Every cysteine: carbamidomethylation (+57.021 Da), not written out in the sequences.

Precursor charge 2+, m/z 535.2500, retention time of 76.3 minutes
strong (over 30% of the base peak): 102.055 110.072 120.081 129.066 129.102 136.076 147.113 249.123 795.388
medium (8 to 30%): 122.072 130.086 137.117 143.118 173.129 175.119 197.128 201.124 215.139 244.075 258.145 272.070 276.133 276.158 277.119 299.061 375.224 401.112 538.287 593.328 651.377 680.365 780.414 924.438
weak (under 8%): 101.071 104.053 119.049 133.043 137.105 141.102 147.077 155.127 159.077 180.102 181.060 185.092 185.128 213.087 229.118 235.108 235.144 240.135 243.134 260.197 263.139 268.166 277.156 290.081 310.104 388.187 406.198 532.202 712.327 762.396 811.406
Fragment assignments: 147.113 (y1); 276.158 (y2); 375.224 (y3); 538.287 (y4); 651.377 (y5); 780.414 (y6); 290.081 (b2); 129.102 (y1-18); 130.086 (y1-17); 258.145 (y2-18); 762.396 (y6-18); 272.070 (b2-18); 401.112 (b3-18); 102.055 (a1); 388.187 (int. ELY-18); 406.198 (int. ELY); 133.043 (imm. C(cam)); 136.076 (imm. Y)
Peptide call: ECELYVQ[Deamidated]K (prob. 99%)
Modified residues: deamidation on Q7
Elemental formula: C46H72N10O17S
Monoisotopic mass: 1068.4798 Da
Share of listed intensity explained: 41%
Protein: cAMP-dependent protein kinase type I-alpha regulatory subunit (PRKAR1A, P10644)
Location: 17-24
Observed mass: 1068.485 Da

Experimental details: This one is from Homo sapiens. The sample: material: formalin-fixed paraffin-embedded tumor tissue; clinical group: diffuse large B-cell lymphoma; mixed: patient tumor and super-SILAC cell line standard; extract: tryptic peptides, strong anion exchange fractionation. The sample was digested using trypsin. Acquired with HCD fragmentation.